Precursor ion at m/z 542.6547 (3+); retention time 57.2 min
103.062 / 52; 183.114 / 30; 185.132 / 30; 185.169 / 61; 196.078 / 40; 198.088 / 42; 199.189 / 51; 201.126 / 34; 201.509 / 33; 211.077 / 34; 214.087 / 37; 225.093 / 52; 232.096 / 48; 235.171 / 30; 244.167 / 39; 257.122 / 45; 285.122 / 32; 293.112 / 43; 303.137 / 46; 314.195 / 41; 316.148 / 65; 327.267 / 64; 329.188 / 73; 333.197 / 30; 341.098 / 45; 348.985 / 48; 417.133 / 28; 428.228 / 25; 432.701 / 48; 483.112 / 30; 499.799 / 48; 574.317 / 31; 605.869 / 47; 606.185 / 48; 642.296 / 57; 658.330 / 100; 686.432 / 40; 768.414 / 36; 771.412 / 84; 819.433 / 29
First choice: SGSAILVLVKPDDRR
P(correct): 45%
Other contenders: SGSALLVLVKPDDRR (45%)
Leucine and isoleucine cannot be told apart here.
Neutral mass: 1624.942 Da
Fragment assignments for the leading candidate:
m/z 658.330: y5
m/z 499.799: y8(2+)
m/z 605.869: y10(2+)
m/z 232.096: b3
m/z 303.137: b4
m/z 314.195: y2-NH3
m/z 428.228: y3-H2O
m/z 768.414: y6-H2O
m/z 214.087: b3-H2O
m/z 285.122: b4-H2O
m/z 329.188: int GSAI

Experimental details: Leptospira biflexa cell proteins separated by SDS-PAGE; lanes cut into sections, in-gel digested, analysed by LC-MS/MS on a Q Exactive. Sample details: organism: Leptospira biflexa; strain: serovar Patoc strain Patoc 1 (Paris); fraction: gel section 11. Proteins were subjected to digestion with trypsin. MS instrument: Q Exactive.